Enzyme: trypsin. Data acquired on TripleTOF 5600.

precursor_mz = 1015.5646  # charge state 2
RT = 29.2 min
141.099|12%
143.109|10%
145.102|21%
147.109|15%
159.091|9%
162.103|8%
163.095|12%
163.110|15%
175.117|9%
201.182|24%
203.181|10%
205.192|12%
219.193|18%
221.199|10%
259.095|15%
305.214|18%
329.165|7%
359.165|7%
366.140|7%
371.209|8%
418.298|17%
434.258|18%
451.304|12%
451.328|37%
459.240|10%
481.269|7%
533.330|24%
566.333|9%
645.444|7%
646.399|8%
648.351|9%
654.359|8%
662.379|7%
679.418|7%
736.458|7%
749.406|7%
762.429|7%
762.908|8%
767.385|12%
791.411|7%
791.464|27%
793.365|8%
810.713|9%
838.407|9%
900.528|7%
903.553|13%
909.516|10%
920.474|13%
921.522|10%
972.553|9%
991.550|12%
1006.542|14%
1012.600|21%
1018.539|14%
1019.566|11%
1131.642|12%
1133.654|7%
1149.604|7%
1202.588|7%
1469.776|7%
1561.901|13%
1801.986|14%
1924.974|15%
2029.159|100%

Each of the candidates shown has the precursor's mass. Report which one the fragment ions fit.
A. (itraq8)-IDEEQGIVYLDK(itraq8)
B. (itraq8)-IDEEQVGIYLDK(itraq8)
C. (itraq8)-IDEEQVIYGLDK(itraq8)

The answer is C, (itraq8)-IDEEQVIYGLDK(itraq8).

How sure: 99%
Assigned peaks:
m/z 679.418: y3
m/z 736.458: y4
m/z 1012.600: y6
m/z 749.406: y10²⁺
m/z 418.298: b1
m/z 533.330: b2
m/z 662.379: b3
m/z 791.411: b4
m/z 1018.539: b6
m/z 1131.642: b7
m/z 1006.542: p-H2O²⁺
m/z 305.214: cleaved tag